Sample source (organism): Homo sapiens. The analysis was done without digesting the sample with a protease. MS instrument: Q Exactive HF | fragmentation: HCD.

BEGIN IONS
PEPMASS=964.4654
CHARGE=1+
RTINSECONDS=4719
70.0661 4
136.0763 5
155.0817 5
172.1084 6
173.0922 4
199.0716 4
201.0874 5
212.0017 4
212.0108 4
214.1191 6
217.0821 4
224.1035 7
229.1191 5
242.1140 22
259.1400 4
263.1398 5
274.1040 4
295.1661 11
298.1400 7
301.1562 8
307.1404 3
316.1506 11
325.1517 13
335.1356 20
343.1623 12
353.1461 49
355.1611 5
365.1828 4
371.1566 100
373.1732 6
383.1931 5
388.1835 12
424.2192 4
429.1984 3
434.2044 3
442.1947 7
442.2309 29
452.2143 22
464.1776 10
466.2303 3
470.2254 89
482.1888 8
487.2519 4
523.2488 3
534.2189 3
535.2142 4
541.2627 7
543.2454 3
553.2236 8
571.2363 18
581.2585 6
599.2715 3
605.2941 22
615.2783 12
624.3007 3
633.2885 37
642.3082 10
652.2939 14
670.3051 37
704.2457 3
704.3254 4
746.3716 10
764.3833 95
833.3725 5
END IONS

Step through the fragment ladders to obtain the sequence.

The precursor is at m/z 964.4654, its charge is 1+, and its neutral mass is 963.458 Da.

b ladder from the N-terminus, baseline proton = 1.007:
b2 201.0874: +200.0801 = a gap consistent with A + E, or C + P
b3 298.1400: +97.0526 = P
b4 355.1611: +57.0211 = G
b5 442.1947: +87.0336 = S
b6 571.2363: +129.0416 = E
b7 670.3051: +99.0688 = V
b8 833.3725: +163.0674 = Y
Delta (MH+ - H2O - last b): 113.08 = L/I

That gives [gap 200.0801]PGSEVYL; these steps do not settle the rest. Each L may be isoleucine.

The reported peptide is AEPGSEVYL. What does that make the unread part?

The gap of 200.0801 is AE, calculated 200.080.
The peptide's calculated mass is 963.455 Da.

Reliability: secure
Peak identities:
70.0661	immonium P
136.0763	immonium Y
173.0922	a(2)
201.0874	b(2)
224.1035	PGS-H2O internal
242.1140	PGS internal
274.1040	GSE internal
295.1661	y(2)
298.1400	b(3)
316.1506	SEV internal
355.1611	b(4)
371.1566	EPGS internal
373.1732	GSEV internal
442.1947	b(5)
470.2254	PGSEV internal
543.2454	a(6)
553.2236	b(6)-H2O
571.2363	b(6)
633.2885	PGSEVY internal
642.3082	a(7)
652.2939	b(7)-H2O
670.3051	b(7)
746.3716	y(7)-H2O
764.3833	y(7)
833.3725	b(8)